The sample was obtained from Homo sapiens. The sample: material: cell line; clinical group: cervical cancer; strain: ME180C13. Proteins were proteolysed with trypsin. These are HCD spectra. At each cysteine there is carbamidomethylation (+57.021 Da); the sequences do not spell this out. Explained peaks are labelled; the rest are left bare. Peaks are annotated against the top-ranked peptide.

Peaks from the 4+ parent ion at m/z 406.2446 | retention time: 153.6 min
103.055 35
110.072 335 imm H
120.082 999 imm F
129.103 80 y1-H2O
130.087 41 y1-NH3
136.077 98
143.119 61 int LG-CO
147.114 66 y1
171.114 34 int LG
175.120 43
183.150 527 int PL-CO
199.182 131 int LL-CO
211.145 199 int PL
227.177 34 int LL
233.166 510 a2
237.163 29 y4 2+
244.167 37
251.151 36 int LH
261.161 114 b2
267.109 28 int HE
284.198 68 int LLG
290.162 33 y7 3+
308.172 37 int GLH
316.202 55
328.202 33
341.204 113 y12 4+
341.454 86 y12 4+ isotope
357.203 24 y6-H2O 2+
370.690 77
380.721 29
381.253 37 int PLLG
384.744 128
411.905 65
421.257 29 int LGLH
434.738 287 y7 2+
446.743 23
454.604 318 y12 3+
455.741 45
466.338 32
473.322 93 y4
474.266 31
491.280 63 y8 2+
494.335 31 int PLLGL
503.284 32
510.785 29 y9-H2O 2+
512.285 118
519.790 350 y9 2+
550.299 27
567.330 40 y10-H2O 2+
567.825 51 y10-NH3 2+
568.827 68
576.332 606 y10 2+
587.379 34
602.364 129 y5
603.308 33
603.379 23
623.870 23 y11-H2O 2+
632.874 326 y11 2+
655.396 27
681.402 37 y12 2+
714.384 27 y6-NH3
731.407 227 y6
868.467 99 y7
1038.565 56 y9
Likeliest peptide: IFPLLGLHEEGLRK
ID confidence: 0.99
PTMs: none; Monoisotopic mass: 1620.9352 Da; Bonds covered: 10 of 13; Organism: Homo sapiens; Precursor neutral mass: 1620.949 Da; Stretches of unproven order: I1-F2, G11-R13